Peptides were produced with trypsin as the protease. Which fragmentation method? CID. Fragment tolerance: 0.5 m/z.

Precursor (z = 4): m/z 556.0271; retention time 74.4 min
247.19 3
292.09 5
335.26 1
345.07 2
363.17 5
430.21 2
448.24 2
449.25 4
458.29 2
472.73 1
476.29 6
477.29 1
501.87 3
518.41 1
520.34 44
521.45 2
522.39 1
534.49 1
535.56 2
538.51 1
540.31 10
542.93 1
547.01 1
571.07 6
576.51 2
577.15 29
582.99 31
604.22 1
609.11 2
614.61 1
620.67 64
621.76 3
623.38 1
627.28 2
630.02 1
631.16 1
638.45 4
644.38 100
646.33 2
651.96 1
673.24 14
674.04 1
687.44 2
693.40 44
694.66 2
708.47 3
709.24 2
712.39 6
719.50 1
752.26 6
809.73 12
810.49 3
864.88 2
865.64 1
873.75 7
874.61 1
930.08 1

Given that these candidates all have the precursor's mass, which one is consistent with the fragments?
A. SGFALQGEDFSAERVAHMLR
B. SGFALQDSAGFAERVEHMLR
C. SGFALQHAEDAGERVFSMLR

Answer: B
b and y ions matched to peaks: 14 for A, 23 for B and 14 for C.

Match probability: 99%
Fragment matches: 292.09 [b3+], 363.17 [b4+], 449.25 [y11+++], 476.29 [b5+], 477.29 [b5+ 13C], 501.87 [y13+++], 540.31 [y14+++], 571.07 [y9++], 582.99 [y15+++], 620.67 [y16+++], 644.38 [y10++], 673.24 [y11++], 693.40 [y18+++], 708.47 [y12++], 752.26 [y13++], 809.73 [y14++], 873.75 [y15++]